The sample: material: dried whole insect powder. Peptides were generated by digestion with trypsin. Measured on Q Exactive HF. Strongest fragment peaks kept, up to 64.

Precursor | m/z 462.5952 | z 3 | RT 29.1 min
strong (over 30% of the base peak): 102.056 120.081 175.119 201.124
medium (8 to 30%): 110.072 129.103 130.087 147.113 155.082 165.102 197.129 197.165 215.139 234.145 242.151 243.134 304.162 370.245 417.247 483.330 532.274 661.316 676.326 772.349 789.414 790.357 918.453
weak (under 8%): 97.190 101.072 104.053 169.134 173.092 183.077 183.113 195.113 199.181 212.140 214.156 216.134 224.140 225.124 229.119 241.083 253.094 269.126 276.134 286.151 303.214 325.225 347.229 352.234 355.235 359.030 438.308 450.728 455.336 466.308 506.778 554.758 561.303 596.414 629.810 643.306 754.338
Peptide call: K(+14.02)VQLIEEDLER
Chance of being right: 0.30
Also possible: another sequence or form [0.70]
Ions assigned: Imm-Q (101.072), Imm-E (102.056), y1 (175.119), y2-H2O (286.151), y2 (304.162), b3-H2O (352.234), QLI internal (355.235), b3 (370.245), y3 (417.247), a4 (455.336), b4-NH3 (466.308), b4 (483.330), y4 (532.274), b5 (596.414), y5-H2O (643.306), y5 (661.316), y6-H2O (772.349), y6 (790.357)